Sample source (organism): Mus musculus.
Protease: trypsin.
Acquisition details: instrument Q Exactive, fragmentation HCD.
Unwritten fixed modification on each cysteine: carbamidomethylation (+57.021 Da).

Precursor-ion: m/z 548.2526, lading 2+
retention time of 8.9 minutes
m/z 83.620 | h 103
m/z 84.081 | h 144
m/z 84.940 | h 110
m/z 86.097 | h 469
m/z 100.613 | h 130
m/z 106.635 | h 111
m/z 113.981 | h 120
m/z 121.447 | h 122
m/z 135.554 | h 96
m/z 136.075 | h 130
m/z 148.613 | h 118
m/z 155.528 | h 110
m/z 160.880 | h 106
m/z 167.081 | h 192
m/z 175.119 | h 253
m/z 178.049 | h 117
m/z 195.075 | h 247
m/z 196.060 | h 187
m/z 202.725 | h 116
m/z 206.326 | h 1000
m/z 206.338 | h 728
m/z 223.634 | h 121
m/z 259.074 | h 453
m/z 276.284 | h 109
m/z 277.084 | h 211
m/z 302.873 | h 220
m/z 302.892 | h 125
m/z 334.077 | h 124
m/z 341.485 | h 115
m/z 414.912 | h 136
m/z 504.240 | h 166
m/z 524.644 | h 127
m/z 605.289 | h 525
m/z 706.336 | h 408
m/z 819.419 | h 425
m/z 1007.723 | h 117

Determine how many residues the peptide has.
9 residues in total.

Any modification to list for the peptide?
Yes. On the peptide: oxidation on M2 and deamidation on Q6.

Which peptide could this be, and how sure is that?
EM(+15.99)LTTQ(+0.98)AER
Certainty: probable, 95%

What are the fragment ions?
y5 (605.289), imm(L/I) (86.097), b2-H2O (259.074), y7 (819.419), y6 (706.336), y1 (175.119), b2 (277.084), y4 (504.240)